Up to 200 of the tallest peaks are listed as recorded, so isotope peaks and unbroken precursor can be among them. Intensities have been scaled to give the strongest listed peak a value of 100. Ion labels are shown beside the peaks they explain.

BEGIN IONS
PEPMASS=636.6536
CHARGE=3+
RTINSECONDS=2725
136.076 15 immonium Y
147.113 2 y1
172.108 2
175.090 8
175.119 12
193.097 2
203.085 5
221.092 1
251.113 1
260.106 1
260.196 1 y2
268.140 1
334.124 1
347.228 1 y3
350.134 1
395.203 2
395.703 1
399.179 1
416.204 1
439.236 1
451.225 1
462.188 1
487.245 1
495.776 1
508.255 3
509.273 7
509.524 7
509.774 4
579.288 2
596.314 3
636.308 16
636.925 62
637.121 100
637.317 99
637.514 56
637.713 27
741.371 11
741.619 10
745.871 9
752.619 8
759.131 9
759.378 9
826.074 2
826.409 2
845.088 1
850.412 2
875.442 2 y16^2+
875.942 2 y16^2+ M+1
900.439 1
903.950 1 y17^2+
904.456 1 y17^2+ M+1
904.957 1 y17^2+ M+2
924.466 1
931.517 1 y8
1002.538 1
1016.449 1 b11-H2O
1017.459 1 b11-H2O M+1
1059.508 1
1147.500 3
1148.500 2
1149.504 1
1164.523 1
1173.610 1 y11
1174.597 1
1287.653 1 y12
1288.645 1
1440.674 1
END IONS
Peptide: TGYGEINGNAGEREISLK, 0.99
Modifications: none
Chemical formula: C80H130N24O30
Mass error: +0.3 ppm
Bond coverage: 8 of 17
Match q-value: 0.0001

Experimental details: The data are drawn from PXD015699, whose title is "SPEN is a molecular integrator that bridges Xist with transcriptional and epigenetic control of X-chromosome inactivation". Sample from Mus musculus. Proteolytic enzyme: trypsin. MS instrument: Q Exactive HF-X | fragmentation: HCD.